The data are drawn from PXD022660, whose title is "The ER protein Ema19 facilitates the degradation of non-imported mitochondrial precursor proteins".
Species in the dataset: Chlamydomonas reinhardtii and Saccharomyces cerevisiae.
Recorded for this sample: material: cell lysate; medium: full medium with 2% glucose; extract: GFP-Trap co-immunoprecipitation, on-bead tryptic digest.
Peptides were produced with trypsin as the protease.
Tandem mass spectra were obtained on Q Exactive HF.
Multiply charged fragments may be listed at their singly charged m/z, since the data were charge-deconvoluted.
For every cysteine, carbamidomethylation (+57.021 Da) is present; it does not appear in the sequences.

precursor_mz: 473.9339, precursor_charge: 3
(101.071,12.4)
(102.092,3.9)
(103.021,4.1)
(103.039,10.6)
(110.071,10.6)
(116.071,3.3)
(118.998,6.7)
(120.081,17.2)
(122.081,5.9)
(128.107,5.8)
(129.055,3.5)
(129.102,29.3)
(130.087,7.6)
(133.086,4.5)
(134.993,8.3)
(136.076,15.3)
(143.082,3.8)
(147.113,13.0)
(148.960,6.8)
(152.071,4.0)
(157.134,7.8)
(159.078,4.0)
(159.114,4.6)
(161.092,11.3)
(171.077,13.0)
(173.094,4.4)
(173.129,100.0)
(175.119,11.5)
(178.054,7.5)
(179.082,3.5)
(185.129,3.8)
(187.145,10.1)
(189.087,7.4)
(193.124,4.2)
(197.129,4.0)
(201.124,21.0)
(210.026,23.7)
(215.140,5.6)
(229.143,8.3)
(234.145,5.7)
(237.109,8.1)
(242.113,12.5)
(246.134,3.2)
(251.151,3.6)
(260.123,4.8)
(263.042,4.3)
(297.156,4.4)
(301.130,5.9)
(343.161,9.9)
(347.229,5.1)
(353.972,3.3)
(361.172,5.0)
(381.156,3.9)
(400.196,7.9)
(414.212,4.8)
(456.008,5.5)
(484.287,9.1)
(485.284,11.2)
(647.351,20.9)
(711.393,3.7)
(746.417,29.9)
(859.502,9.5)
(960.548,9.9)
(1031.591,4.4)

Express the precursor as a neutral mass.
Taking the proton mass 1.00728 off the m/z and then multiplying by 3 gives 1418.780 Da.

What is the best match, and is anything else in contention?
TVTSATIVYHLSK [0.99]

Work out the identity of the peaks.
{"110.07": "Imm-H", "129.10": "y1-H2O", "130.09": "y1-NH3", "136.08": "Imm-Y", "147.11": "y1", "159.08": "internal SA", "161.09": "internal TS-CO", "171.08": "internal TS-H2O", "173.09": "internal AT", "173.13": "a2", "187.15": "internal TI-CO", "189.09": "internal TS", "197.13": "internal TI-H2O", "201.12": "b2", "215.14": "internal TI", "234.15": "y2", "242.11": "internal TSA-H2O", "251.15": "internal HL", "260.12": "internal TSA", "301.13": "internal YH", "347.23": "y3", "361.17": "internal TSAT", "400.20": "internal VYH", "414.21": "internal YHL", "484.29": "y4", "647.35": "y5", "746.42": "y6", "859.50": "y7", "960.55": "y8", "1031.59": "y9"}

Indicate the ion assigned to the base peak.
The ion a2 accounts for m/z 173.129: the first 2 residues (TV), charge 1+, minus CO.